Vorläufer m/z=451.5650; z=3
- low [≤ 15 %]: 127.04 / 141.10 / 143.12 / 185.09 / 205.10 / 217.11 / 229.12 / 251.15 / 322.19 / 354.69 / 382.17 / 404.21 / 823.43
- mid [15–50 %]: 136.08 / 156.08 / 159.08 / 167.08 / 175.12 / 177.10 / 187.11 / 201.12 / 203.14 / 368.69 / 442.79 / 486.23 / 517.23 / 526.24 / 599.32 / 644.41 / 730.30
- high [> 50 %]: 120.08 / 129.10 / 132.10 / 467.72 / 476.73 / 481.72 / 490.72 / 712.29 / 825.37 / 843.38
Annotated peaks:
m/z 132.10: y1
m/z 201.12: int. DL-CO
m/z 203.14: y2
m/z 229.12: int. DL
m/z 251.15: int. LH
m/z 322.19: int. LHA
m/z 481.72: b8-H2O++
m/z 486.23: int. DVRD
m/z 490.72: b8++
m/z 517.23: b9-H2O++
m/z 526.24: b9++
m/z 712.29: b6-H2O
m/z 730.30: b6
m/z 825.37: b7-H2O
m/z 843.38: b7
Potential peptides:
1) EDVRDDLHAVAL | 0.99
PTMs: none
Molecular formula: C57H93N17O21
Theoretical neutral mass: 1351.6732 Da
Share of listed intensity explained: 50%
Cleavages seen: 6 of 11
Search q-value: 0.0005
Neutral mass: 1351.673 Da
Residues the ladder does not order: E1-D6

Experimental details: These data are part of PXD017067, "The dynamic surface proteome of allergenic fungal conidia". Sample details: organism: Alternaria alternata; material: resting conidia. Proteolysis: trypsin. The instrument was Q Exactive.